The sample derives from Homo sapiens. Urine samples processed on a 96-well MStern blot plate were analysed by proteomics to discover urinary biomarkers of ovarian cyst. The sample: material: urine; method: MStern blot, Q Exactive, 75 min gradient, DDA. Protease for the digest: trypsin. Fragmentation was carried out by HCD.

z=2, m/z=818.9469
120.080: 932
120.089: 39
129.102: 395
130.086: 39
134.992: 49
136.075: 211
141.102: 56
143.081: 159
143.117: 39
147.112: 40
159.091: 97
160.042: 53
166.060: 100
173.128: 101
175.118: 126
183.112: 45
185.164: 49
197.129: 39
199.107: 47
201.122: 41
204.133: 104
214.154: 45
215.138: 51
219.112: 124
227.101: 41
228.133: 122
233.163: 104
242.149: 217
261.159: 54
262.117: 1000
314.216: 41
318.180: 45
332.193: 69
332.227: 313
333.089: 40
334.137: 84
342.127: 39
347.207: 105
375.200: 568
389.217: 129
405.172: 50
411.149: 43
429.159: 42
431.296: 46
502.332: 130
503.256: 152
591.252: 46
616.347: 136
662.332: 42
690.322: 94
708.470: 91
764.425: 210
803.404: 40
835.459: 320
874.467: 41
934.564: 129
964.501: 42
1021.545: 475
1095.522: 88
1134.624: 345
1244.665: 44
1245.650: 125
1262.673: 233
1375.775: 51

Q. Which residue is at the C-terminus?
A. Lysine (K)

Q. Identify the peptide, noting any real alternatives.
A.
  (carb)-AFIQLWAFDAVKGK	99%

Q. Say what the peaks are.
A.
mz,ion
262.117,b2
120.080,imm F
375.200,b3
1021.545,y9
129.102,y1-H2O
1134.624,y10
835.459,y8
332.227,y3
1262.673,y11
242.149,IQ internal
764.425,y7
503.256,b4
616.347,b5
502.332,y5
389.217,FIQ internal
1245.650,y11-NH3
219.112,AF internal
347.207,a3
233.163,FI-CO internal
204.133,y2
159.091,imm W
334.137,AFD internal
261.159,FI internal
1375.775,y12
405.172,AFDA internal
431.296,y4
214.154,IQ-CO internal
1244.665,y11-H2O
314.216,y3-H2O
147.112,y1
130.086,y1-NH3

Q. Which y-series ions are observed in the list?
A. y1, y2, y3, y4, y5, y7, y8, y9, y10, y11 and y12.

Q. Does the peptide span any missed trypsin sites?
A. 1, located after K12.

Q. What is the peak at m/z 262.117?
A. Ion b2 is the peak at m/z 262.117: the first 2 residues (AF), charge 1+.